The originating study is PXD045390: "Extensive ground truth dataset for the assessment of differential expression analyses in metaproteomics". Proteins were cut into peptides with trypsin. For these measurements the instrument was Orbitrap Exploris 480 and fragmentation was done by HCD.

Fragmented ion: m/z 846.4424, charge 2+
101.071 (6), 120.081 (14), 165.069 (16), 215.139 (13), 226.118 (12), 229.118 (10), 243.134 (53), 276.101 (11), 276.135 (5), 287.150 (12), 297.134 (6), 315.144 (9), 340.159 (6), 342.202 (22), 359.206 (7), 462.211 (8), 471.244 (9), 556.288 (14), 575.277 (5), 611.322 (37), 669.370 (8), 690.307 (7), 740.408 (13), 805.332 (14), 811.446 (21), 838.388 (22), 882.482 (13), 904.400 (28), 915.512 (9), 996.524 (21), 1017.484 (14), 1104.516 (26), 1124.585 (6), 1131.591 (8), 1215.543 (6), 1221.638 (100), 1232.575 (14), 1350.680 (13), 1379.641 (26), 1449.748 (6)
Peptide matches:
1) LEVEPQNAAAIAFYR: confident
PTMs: none | Formula: C77H118N20O23 | Precursor mass error: +1.4 ppm | Explained intensity: 61% | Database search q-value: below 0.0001 | Precursor neutral mass: 1690.870 Da | Residues whose order the peaks leave open: L1-E2, A12-R15
Explained peaks: 1221.638 y11, 243.134 b2, 611.322 y11²⁺, 342.202 b3, 811.446 y7, 996.524 y9, 556.288 y4, 120.081 imm F, 882.482 y8, 740.408 y6, 215.139 a2, 1350.680 y12, 226.118 PQ internal, 229.118 EV internal, 471.244 b4, 669.370 y5, 1449.748 y13, 101.071 imm Q, 340.159 PQN internal, 1124.585 y10
Further peaks fit a co-eluting peptide: QWFQSIVDDTDSPR (2+, m/z 847.39): 315.144 b2, 359.206 y3, 462.211 b3, 575.277 y5, 690.307 y6, 805.332 y7, 904.400 y8, 1017.484 y9, 1104.516 y10, 1232.575 y11, 1379.641 y12